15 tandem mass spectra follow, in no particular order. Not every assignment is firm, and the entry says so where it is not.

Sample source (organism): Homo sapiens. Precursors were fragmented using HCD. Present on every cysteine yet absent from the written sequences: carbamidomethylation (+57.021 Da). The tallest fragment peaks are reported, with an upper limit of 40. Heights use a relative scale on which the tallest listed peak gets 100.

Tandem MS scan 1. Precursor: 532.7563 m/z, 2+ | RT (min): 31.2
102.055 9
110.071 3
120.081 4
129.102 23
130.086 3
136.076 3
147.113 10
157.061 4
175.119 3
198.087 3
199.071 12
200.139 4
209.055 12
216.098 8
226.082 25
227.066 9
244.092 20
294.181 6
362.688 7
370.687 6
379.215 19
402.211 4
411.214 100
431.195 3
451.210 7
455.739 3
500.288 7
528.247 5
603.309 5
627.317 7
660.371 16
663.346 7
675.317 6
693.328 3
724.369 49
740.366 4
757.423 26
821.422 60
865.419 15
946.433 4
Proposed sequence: ENPPSM[Oxidation]VFK - 0.99
Formula: C47H73N11O15S | Observed mass: 1063.498 Da
Fragment annotation:
- a1, 102.055
- immonium F, 120.081
- y1-H2O, 129.102
- y1-NH3, 130.086
- y1, 147.113
- a2, 216.098
- b2-H2O, 226.082
- b2-NH3, 227.066
- b2, 244.092
- y2, 294.181
- y6^2+, 362.688
- y7-CH4SO^2+, 379.215
- y7-H2O^2+, 402.211
- y7^2+, 411.214
- internal PSM[Oxidation]V, 431.195
- internal PPSM[Oxidation]V, 528.247
- y5, 627.317
- y6-CH4SO, 660.371
- internal PPSM[Oxidation]VF, 675.317
- y6, 724.369
- y7-CH4SO, 757.423
- y7, 821.422

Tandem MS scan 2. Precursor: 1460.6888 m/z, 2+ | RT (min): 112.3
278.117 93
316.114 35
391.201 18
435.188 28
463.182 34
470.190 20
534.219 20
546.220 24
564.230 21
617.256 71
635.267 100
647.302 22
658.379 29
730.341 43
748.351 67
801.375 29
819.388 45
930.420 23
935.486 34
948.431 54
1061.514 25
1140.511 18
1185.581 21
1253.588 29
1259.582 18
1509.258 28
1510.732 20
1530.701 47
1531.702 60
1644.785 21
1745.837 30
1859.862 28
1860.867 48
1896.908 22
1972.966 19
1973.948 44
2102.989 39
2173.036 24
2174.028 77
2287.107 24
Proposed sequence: TAFDEAIAELDTLSEESYKDSTLIMQ - 0.90
Formula: C126H198N28O49S | Observed mass: 2919.363 Da
Fragment annotation:
- y2, 278.117
- internal DEA, 316.114
- y3, 391.201
- b4, 435.188
- internal AFDE, 463.182
- b5-H2O, 546.220
- b5, 564.230
- b6-H2O, 617.256
- b6, 635.267
- b7-H2O, 730.341
- b7, 748.351
- b8-H2O, 801.375
- b8, 819.388
- y8, 935.486
- b9, 948.431
- b10, 1061.514
- y10, 1185.581
- b12-H2O, 1259.582
- y13, 1530.701
- y13 13C, 1531.702
- y16, 1859.862
- y16 13C, 1860.867
- y19, 2173.036

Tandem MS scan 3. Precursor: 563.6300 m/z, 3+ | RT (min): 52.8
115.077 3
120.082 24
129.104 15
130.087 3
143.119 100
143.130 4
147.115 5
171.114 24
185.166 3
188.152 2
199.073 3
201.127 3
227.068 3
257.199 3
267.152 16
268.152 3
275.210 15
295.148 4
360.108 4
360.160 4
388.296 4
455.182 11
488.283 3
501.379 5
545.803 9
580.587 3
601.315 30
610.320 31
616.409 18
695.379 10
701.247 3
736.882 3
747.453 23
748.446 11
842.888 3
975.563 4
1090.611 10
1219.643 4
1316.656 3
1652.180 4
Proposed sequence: [Acetyl]-EKGIEDDLMDLIKK - 0.90
Formula: C73H125N17O26S | Observed mass: 1687.868 Da
Fragment annotation:
- y1-H2O, 129.104
- y1-NH3, 130.087
- y1, 147.115
- y2-H2O, 257.199
- y2, 275.210
- internal EDD, 360.108
- internal DLM, 360.160
- y3, 388.296
- y8^2+, 488.283
- y4, 501.379
- y9^2+, 545.803
- y10-H2O^2+, 601.315
- y10^2+, 610.320
- y5, 616.409
- y12^2+, 695.379
- y6, 747.453
- y8, 975.563
- y10, 1219.643

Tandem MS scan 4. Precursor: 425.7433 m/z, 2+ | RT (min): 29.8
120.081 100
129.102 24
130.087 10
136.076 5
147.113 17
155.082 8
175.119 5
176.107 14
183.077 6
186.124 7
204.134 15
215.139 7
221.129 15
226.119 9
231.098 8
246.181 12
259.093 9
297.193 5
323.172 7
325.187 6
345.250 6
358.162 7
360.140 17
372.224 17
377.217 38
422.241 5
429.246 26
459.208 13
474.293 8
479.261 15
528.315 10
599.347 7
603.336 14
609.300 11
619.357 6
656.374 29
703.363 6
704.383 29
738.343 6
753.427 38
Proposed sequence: PPGAVGPAGK - 0.99
Formula: C38H63N11O11 | Observed mass: 849.472 Da
Fragment annotation:
- y1-H2O, 129.102
- y1-NH3, 130.087
- y1, 147.113
- internal PG, 155.082
- y2-H2O, 186.124
- y2, 204.134
- internal PGA, 226.119
- b4, 323.172
- internal PGAV, 325.187
- y4, 372.224
- y9^2+, 377.217
- b5, 422.241
- y5, 429.246
- b6, 479.261
- y6, 528.315
- y7, 599.347
- y8, 656.374
- y9, 753.427

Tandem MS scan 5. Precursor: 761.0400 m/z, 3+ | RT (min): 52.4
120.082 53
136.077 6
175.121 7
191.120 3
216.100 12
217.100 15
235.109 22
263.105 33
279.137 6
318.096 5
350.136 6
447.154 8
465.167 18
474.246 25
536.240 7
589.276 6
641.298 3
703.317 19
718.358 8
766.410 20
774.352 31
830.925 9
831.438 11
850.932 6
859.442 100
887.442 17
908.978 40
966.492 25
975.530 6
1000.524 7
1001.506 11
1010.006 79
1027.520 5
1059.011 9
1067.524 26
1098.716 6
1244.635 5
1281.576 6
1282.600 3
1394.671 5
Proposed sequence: FDSDVGEFRAVTELGRPVAES - 0.90
Formula: C99H153N27O35 | Observed mass: 2280.098 Da
Fragment annotation:
- immonium F, 120.082
- a2, 235.109
- b2, 263.105
- b3, 350.136
- b4-H2O, 447.154
- b4, 465.167
- y14^2+, 766.410
- y15^2+, 830.925
- y16-NH3^2+, 850.932
- y16^2+, 859.442
- y17^2+, 908.978
- y18^2+, 966.492
- y19-NH3^2+, 1001.506
- y19^2+, 1010.006
- y20-NH3^2+, 1059.011
- y20^2+, 1067.524

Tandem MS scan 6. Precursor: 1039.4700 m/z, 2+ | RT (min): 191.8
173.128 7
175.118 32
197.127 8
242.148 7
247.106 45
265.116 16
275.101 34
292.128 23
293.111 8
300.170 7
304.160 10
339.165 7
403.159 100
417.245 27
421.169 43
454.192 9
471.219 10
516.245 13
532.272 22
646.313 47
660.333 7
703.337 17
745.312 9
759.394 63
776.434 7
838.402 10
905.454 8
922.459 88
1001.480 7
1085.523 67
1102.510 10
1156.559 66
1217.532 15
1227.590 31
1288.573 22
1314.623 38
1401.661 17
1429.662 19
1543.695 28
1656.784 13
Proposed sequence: EYQLNDSAAYYLNDLER at M+1 - 0.90
Formula: C91H133N23O33 | Observed mass: 2076.925 Da (M+1 peak)
Fragment annotation:
- y1, 175.118
- internal QL, 242.148
- a2, 265.116
- b2-H2O, 275.101
- internal YQ, 292.128
- b2, 293.111
- y2, 304.160
- b3-H2O, 403.159
- y3, 417.245
- b3, 421.169
- internal QLND, 471.219
- b4-H2O, 516.245
- y4, 532.272
- y5, 646.313
- b6-H2O, 745.312
- y6, 759.394
- y7, 922.459
- y8, 1085.523
- y9, 1156.559
- y10, 1227.590
- y11, 1314.623
- y12, 1429.662
- y13, 1543.695
- y14, 1656.784

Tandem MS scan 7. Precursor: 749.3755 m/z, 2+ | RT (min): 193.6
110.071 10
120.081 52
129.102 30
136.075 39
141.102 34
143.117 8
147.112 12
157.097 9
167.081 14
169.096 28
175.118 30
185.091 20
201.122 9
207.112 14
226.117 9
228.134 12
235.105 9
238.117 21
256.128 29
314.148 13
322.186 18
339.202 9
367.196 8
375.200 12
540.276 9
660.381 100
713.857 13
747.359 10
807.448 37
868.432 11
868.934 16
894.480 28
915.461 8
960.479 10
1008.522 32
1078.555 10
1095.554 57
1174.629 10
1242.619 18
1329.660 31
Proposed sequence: APSFSNSFPQIFR - 0.99
Formula: C70H100N18O19 | Observed mass: 1496.736 Da
Fragment annotation:
- immonium F, 120.081
- a2, 141.102
- internal PS-CO, 157.097
- internal PS-H2O, 167.081
- b2, 169.096
- y1, 175.118
- internal PS, 185.091
- internal SF-CO, 207.112
- internal PQ, 226.117
- a3, 228.134
- internal SF, 235.105
- b3-H2O, 238.117
- b3, 256.128
- y2, 322.186
- internal PQI, 339.202
- y5, 660.381
- y12^2+, 713.857
- y6, 807.448
- y7, 894.480
- y8, 1008.522
- y9, 1095.554
- y10, 1242.619
- y11, 1329.660

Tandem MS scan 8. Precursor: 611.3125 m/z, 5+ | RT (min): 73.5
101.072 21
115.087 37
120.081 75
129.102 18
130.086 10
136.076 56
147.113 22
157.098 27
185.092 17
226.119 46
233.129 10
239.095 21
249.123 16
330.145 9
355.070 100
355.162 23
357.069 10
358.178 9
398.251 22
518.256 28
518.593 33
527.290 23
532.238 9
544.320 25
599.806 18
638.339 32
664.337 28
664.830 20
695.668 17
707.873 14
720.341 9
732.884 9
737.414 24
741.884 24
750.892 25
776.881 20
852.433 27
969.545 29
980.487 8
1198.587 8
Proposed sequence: [Carbamyl]-ARLQEKLSPPYSSPQEFAQDVGRMFK - 0.90
Formula: C135H210N38O41S | Observed mass: 3051.526 Da
Fragment annotation:
- immonium Q, 101.072
- immonium F, 120.081
- y1-H2O, 129.102
- y1-NH3, 130.086
- immonium Y, 136.076
- y1, 147.113
- internal VG, 157.098
- internal SP, 185.092
- internal PQ, 226.119
- internal PQE, 355.162
- internal PPY, 358.178
- internal RLQ, 398.251
- y13^3+, 518.256
- y13^3+ 13C, 518.593
- internal RLQE, 527.290
- internal PPYSS, 532.238
- y10^2+, 599.806
- y5, 638.339
- y11^2+, 664.337
- y6, 737.414
- b13-H2O^2+, 741.884
- b13^2+, 750.892
- y13^2+, 776.881
- y7, 852.433
- b8, 969.545
- y8, 980.487
- y10, 1198.587

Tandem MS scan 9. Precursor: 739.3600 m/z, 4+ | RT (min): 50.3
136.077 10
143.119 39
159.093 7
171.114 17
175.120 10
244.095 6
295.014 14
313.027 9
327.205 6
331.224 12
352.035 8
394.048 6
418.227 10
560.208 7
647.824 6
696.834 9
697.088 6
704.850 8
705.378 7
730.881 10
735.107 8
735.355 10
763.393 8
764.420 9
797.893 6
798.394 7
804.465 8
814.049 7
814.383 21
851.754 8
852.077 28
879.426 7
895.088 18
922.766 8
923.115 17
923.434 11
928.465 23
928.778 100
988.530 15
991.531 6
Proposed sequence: AVTELGRPDEEYWNSQ[Deamidated]KDFLEDRR - 0.70; or AVTELGRPDEEYWN[Deamidated]SQKDFLEDRR - 0.15
Observed mass: 2953.411 Da
Fragment annotation under the best match:
- immonium Y, 136.077
- a2, 143.119
- immonium W, 159.093
- b2, 171.114
- y1, 175.120
- y2, 331.224
- y6^2+, 418.227
- y10^2+, 647.824
- y22^4+, 696.834
- y22^4+ 13C, 697.088
- y11^2+, 704.850
- precursor-NH3^4+, 735.107
- precursor-NH3^4+ 13C, 735.355
- y12^2+, 797.893
- y12^2+ 13C, 798.394
- y19^3+, 814.383
- y20^3+, 852.077
- y13^2+, 879.426
- y21^3+, 895.088
- y22^3+, 928.778

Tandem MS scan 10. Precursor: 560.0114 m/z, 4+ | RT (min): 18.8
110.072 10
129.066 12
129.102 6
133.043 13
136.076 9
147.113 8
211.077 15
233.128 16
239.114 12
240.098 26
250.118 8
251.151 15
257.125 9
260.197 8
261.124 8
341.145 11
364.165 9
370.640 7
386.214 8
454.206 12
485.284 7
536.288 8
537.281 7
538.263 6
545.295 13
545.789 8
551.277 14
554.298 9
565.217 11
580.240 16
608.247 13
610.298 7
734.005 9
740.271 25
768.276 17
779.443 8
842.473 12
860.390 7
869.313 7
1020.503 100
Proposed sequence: [Acetyl]-HHKIHTGVRPYECSECGK - 0.90
Formula: C94H145N31O29S2 | Observed mass: 2236.016 Da
Fragment annotation:
- immonium H, 110.072
- y1-H2O, 129.102
- immonium C(cam), 133.043
- immonium Y, 136.076
- y1, 147.113
- y3, 364.165
- y6^2+, 370.640
- y9^2+, 565.217
- y5, 580.240
- y6, 740.271
- y7, 869.313

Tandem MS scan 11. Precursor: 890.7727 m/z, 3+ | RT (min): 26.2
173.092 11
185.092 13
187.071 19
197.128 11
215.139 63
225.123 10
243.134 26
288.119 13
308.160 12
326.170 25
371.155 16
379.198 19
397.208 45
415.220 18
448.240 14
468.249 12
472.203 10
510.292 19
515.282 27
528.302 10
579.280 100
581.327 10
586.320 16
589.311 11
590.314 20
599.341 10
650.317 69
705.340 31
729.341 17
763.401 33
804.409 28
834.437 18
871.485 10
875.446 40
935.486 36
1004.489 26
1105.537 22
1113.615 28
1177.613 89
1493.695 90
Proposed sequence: TTMYPGIADRMQKEITALAPSTM[Oxidation]K - 0.90
Formula: C114H192N30O37S3 | Observed mass: 2669.296 Da
Fragment annotation:
- internal TA, 173.092
- b2-H2O, 185.092
- internal AD, 187.071
- internal IT-H2O, 197.128
- internal IT, 215.139
- internal EI-H2O, 225.123
- internal EI, 243.134
- internal EITA, 415.220
- y9^2+, 468.249
- y5-CH4SO, 515.282
- y5, 579.280
- y6-CH4SO, 586.320
- y11^2+, 589.311
- y6, 650.317
- y7, 763.401
- y8, 834.437
- y9-CH4SO, 871.485
- y9, 935.486
- y11-CH4SO, 1113.615
- y11, 1177.613

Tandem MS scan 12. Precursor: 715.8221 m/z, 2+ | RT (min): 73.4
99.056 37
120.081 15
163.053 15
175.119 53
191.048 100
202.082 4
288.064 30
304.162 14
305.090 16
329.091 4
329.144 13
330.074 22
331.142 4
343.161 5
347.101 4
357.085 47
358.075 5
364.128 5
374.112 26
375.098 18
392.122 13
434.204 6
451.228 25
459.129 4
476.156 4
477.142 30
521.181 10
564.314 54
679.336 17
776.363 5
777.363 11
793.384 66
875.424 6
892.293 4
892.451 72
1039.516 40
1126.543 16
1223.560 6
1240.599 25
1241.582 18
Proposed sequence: [Carbamyl]-M[Oxidation]NSFVNDIFER - 0.99
Formula: C61H91N17O21S | Observed mass: 1429.630 Da
Fragment annotation:
- immonium F, 120.081
- a1, 163.053
- y1, 175.119
- b1, 191.048
- internal NS, 202.082
- b2-NH3, 288.064
- y2, 304.162
- b2, 305.090
- internal VND, 329.144
- internal NDI, 343.161
- a3, 364.128
- b3-H2O, 374.112
- b3-NH3, 375.098
- b3, 392.122
- y3-NH3, 434.204
- y3, 451.228
- b4-H2O, 521.181
- y4, 564.314
- y5, 679.336
- y6-NH3, 776.363
- y6, 793.384
- y7-NH3, 875.424
- y7, 892.451
- y8, 1039.516
- y9, 1126.543
- y10-NH3, 1223.560
- y10, 1240.599

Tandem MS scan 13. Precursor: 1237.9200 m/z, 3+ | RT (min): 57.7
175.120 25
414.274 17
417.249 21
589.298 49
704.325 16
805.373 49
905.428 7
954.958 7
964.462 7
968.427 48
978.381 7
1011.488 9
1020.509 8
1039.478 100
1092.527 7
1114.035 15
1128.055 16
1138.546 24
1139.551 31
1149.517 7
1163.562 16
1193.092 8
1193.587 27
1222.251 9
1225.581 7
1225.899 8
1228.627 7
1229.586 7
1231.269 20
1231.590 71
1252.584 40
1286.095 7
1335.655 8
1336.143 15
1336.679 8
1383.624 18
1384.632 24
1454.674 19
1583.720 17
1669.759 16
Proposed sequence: FCQTVGYP[Oxidation]CVVRPSYVLSGAAMNVAYTDGDLER - 0.65; or FCQTVGYPCVVRP[Oxidation]SYVLSGAAMNVAYTDGDLER - 0.15; or FCQTVGYPCVVRPSYVLSGAAM[Oxidation]NVAYTDGDLER - 0.10
Observed mass: 3710.738 Da
Fragment annotation under the best match:
- y1, 175.120
- y3, 417.249
- y5, 589.298
- y6, 704.325
- y7, 805.373
- y8, 968.427
- y9, 1039.478
- y10, 1138.546
- y10 13C, 1139.551
- y22^2+, 1193.092
- y11, 1252.584
- y12, 1383.624
- y12 13C, 1384.632
- y13, 1454.674
- y16, 1669.759

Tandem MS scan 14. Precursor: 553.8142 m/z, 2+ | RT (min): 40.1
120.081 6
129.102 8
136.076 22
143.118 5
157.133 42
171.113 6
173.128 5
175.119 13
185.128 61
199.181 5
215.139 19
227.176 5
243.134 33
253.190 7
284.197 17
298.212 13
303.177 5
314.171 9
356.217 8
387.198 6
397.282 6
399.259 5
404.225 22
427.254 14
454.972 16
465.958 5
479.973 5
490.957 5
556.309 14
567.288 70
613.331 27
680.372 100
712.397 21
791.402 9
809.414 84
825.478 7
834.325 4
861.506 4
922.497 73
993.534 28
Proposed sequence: LALELYTQR - 0.99
Formula: C50H83N13O15 | Observed mass: 1105.614 Da
Fragment annotation:
- immonium Y, 136.076
- a2, 157.133
- y1, 175.119
- b2, 185.128
- internal LE-CO, 215.139
- internal LE, 243.134
- b3, 298.212
- y2, 303.177
- internal ALE, 314.171
- internal LEL, 356.217
- y3-NH3, 387.198
- a4, 399.259
- y3, 404.225
- b4, 427.254
- y4, 567.288
- y5, 680.372
- y6-H2O, 791.402
- y6, 809.414
- y7, 922.497
- y8, 993.534

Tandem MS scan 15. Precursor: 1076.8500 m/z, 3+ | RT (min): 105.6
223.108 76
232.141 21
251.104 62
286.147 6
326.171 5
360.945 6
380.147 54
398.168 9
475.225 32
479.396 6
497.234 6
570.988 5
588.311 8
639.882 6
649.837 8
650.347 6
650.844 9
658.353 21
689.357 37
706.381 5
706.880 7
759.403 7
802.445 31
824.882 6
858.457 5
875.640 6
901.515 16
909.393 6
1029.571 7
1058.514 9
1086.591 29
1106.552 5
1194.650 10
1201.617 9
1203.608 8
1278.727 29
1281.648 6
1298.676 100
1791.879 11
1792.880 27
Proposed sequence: QEMAMAASSSSVEKSYELPDGQVITIGNER at M+1 - 0.90
Formula: C134H219N37O51S2 | Observed mass: 3227.528 Da (M+1 peak)
Fragment annotation:
- internal SY-CO, 223.108
- internal SY, 251.104
- internal LPD, 326.171
- internal SYE, 380.147
- internal PDGQ, 398.168
- y4, 475.225
- internal PDGQV, 497.234
- y5, 588.311
- y12^2+, 649.837
- y6, 689.357
- y13^2+, 706.381
- y13^2+ 13C, 706.880
- y7, 802.445
- y8, 901.515
- y9, 1029.571
- y10, 1086.591
- y11, 1201.617
- y12-NH3, 1281.648
- y12, 1298.676